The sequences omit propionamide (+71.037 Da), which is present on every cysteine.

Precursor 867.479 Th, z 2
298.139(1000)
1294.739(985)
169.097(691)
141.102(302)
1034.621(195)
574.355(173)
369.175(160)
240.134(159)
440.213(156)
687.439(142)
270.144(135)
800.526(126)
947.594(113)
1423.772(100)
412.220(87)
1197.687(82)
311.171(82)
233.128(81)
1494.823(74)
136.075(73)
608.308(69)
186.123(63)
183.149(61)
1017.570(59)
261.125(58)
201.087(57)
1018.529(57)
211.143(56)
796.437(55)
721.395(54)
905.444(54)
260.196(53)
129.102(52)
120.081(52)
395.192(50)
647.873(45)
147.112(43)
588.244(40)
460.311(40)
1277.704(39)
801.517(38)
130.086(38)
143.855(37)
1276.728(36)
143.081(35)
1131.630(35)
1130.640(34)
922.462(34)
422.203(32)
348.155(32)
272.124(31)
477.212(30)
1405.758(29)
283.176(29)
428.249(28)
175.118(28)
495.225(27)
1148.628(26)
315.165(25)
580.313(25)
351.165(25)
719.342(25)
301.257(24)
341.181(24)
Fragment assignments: 298.139 internal-PAE | 1294.739 y11 | 169.097 internal-AP | 141.102 internal-AP-CO | 1034.621 y9 | 574.355 y5 | 369.175 internal-APAE | 240.134 b3 | 440.213 b5 | 687.439 y6 | 800.526 y7 | 947.594 y8 | 1423.772 y12 | 412.220 a5 | 1197.687 y10 | 311.171 b4 | 233.128 internal-PY-CO | 1494.823 y13 | 136.075 imm. Y | 608.308 internal-PYSFL | 261.125 internal-PY | 201.087 internal-AE | 796.437 y14 2+ | 721.395 internal-PYSFLI | 260.196 y2 | 129.102 y1-H2O | 120.081 imm. F | 395.192 internal-PAEP | 647.873 y11 2+ | 147.112 y1 | 460.311 y4 | 1277.704 y11-NH3 | 130.086 y1-NH3 | 1276.728 y11-H2O | 143.081 b2 | 422.203 b5-H2O | 348.155 internal-PYS | 1405.758 y12-H2O | 283.176 a4 | 428.249 internal-LINS | 495.225 internal-PYSF | 315.165 internal-INS
Call: AAPAEPYSFLINSLLK
Estimated confidence: very high
Modified residues: none
Elemental formula: C82H128N18O23
Monoisotopic mass: 1732.9400 Da
Share of listed intensity explained: 86%
Backbone bonds with an ion: 13 of 15
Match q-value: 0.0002
Precursor neutral mass: 1732.943 Da

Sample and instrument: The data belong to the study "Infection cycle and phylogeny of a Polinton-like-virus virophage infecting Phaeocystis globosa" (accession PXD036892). Experimental condition: method: Q Exactive HF. Digestion of the proteins employed trypsin. Fragmentation was done with HCD.